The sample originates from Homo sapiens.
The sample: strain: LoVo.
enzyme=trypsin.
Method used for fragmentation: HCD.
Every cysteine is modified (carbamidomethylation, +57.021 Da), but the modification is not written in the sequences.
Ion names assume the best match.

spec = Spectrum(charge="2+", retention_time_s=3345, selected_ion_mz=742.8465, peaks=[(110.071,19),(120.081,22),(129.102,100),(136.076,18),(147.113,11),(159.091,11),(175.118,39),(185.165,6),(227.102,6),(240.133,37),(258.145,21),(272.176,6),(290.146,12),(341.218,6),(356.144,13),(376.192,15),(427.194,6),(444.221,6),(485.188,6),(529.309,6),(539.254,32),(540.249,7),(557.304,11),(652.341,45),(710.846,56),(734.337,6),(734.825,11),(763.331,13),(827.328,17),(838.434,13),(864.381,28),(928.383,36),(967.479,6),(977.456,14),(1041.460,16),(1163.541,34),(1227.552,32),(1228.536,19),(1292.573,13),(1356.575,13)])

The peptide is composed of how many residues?
Residue count: 11.

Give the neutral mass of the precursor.
(m/z − 1.00728) × 2 = 1483.678 Da.

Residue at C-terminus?
Arginine, written R.

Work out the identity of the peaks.
- y1 +R, 175.118
- y2 +D, 290.146
- y6, 827.328
- y7 +T, 928.383
- y8 +L, 1041.460
- y9 +W, 1227.552
- y10 +E, 1356.575
- b2 +KE, 258.145
- b3 +W, 444.221
- b4 +L, 557.304
- y6-CH4SO, 763.331
- y7-CH4SO, 864.381
- y9-CH4SO, 1163.541
- b2-H2O, 240.133
- b3-NH3, 427.194
- b10-H2O, 1292.573
- a4, 529.309
- p-CH4SO^2+, 710.846
- p-NH3^2+, 734.337
- immonium F, 120.081
- immonium W, 159.091

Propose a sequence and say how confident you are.
1) KEWLTNFM[Oxidation]EDR, probability 99%